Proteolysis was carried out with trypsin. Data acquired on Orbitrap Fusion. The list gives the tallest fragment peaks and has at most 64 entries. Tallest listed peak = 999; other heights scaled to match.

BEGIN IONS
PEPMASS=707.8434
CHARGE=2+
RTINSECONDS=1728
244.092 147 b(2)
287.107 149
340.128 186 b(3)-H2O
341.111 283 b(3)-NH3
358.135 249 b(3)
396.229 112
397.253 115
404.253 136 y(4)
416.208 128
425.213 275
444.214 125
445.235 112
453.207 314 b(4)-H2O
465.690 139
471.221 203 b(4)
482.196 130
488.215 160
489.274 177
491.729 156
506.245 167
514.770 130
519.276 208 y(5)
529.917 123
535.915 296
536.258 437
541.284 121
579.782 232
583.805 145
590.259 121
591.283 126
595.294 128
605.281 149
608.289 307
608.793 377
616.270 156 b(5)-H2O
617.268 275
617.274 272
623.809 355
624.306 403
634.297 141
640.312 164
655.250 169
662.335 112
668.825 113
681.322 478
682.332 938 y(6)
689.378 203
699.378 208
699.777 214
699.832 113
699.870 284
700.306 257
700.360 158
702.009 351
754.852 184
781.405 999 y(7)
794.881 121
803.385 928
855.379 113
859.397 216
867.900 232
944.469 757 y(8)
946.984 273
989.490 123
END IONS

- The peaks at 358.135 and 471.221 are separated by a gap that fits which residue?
  Gap 113.086: leucine or isoleucine (L/I), residue mass 113.084.

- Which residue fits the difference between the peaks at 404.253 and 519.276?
  Measured gap 115.023 versus residue mass 115.027: a match to aspartate (D).

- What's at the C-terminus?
  K, lysine.

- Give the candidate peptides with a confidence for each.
  ENNLYVYDVASK
Estimated confidence: 0.99
Alternatives: none